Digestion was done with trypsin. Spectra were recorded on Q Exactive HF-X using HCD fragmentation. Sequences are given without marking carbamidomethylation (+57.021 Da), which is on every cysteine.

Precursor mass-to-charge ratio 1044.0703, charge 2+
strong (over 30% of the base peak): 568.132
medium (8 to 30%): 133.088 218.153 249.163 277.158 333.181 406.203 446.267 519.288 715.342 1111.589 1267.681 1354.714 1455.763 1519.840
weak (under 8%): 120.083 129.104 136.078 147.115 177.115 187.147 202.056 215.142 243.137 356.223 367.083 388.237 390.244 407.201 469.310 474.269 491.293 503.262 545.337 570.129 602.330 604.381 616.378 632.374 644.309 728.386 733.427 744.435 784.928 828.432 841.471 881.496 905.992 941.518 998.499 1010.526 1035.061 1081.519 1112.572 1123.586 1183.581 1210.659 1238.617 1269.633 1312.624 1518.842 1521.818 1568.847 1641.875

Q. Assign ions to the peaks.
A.
m/z 147.115: y1 +K
m/z 218.153: y2 +A
m/z 333.181: y3 +D
m/z 446.267: y4 +I
m/z 545.337: y5 +V
m/z 616.378: y6 +A
m/z 744.435: y7 +Q
m/z 881.496: y8 +H
m/z 1111.589: y10 +TE
m/z 1210.659: y11 +V
m/z 1267.681: y12 +G
m/z 1354.714: y13 +S
m/z 1455.763: y14 +T
m/z 728.386: y14^2
m/z 1568.847: y15 +L
m/z 784.928: y15^2
m/z 841.471: y16^2 +L
m/z 905.992: y17^2 +E
m/z 277.158: b2 +YL
m/z 406.203: b3 +E
m/z 519.288: b4 +L
m/z 632.374: b5 +L
m/z 733.427: b6 +T
m/z 1641.875: b15
m/z 129.104: y1-H2O
m/z 249.163: a2
m/z 491.293: a4
m/z 604.381: a5
m/z 1035.061: parent-H2O^2
m/z 187.147: internal LT-CO
m/z 215.142: internal LT
m/z 243.137: internal LE
m/z 356.223: internal LEL
m/z 469.310: internal LELL
m/z 136.078: imm Y

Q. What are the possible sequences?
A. YLELLTSGVTEHQAVIDAK (confident, 99%)